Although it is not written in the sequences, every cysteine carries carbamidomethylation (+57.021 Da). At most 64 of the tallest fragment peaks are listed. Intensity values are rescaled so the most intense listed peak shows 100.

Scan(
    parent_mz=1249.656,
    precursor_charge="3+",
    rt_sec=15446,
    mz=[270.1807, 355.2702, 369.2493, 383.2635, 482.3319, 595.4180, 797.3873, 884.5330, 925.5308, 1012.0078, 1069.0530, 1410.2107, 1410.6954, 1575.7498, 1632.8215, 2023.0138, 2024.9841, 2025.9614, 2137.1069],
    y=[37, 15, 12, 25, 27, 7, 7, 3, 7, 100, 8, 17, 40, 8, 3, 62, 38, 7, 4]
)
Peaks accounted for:
m/z 270.18: b3
m/z 355.27: a4
m/z 369.25: internal VGIV
m/z 383.26: b4
m/z 482.33: b5
m/z 595.42: b6
m/z 884.53: y7
m/z 1069.05: y19++
m/z 2137.11: y19
Putative IDs:
1. IVGIVITEQADSPSTVTPPDEETQGIANHLINFLK 0.60
2. something unlisted 0.40
Measured neutral mass: 3745.946 Da

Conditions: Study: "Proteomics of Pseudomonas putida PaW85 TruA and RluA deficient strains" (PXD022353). This sample is of Pseudomonas putida KT2440 origin. Recorded for this sample: strain: PaW85 (KT2440 isogenic); material: whole cells; genotype: truA deletion; medium: M9 glucose + casamino acids; time: mid-log phase. Protein cleavage by trypsin. Tandem mass spectra were obtained on LTQ Orbitrap XL.